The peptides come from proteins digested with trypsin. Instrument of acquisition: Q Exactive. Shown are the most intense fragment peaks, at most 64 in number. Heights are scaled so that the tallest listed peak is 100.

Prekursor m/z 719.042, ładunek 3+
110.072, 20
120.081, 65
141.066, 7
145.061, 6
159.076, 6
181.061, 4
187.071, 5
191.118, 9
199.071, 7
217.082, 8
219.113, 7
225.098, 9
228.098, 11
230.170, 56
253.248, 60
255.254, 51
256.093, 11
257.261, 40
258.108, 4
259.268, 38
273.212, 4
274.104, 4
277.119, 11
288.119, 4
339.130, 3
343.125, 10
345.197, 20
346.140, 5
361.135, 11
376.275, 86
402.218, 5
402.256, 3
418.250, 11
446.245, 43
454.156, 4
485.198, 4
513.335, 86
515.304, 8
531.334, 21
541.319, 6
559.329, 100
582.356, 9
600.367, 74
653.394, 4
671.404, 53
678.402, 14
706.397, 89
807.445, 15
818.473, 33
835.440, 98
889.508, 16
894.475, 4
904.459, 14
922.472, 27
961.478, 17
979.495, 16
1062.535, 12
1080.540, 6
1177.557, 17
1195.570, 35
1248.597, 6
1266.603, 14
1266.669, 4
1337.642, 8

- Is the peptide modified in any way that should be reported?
  Yes, it has a TMT 6/10/11-plex tag on the N-terminus, deamidation on N1 and a TMT 6/10/11-plex tag on K16.

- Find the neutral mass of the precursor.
  2154.104 Da. Working: subtract the proton mass 1.00728 from the m/z, then multiply by 3.

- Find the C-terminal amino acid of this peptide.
  Lysine (K)

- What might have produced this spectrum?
  [TMT6plex]-N[Deamidated]TIFESGTDAAFASHK[TMT6plex] (99%)

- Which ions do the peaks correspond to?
  y1+ (376.275), y2+ (513.335), y3+ (600.367), y4+ (671.404), y5+ (818.473), y6+ (889.508), b1+ (345.197), b2+ (446.245), b3+ (559.329), b4+ (706.397), b5+ (835.440), b6+ (922.472), b7+ (979.495), b8+ (1080.540), b9+ (1195.570), b10+ (1266.603), b11+ (1337.642), y3-H2O+ (582.356), y4-H2O+ (653.394), b3-H2O+ (541.319), b6-H2O+ (904.459), b7-H2O+ (961.478), b8-H2O+ (1062.535), b9-H2O+ (1177.557), b10-H2O+ (1248.597), a2+ (418.250), a3+ (531.334), a4+ (678.402), a5+ (807.445), a6+ (894.475), int GT-H2O (141.066), int SG (145.061), int GT (159.076), int DA (187.071), int AF-CO (191.118), int ES-H2O (199.071), int ES (217.082), int AF (219.113), int SH (225.098), int ESG-H2O (256.093), int DAA (258.108), int ESG (274.104), int FE (277.119), int TDA (288.119), int SGTD (361.135), imm. H (110.072), imm. F (120.081), whole tag (230.170)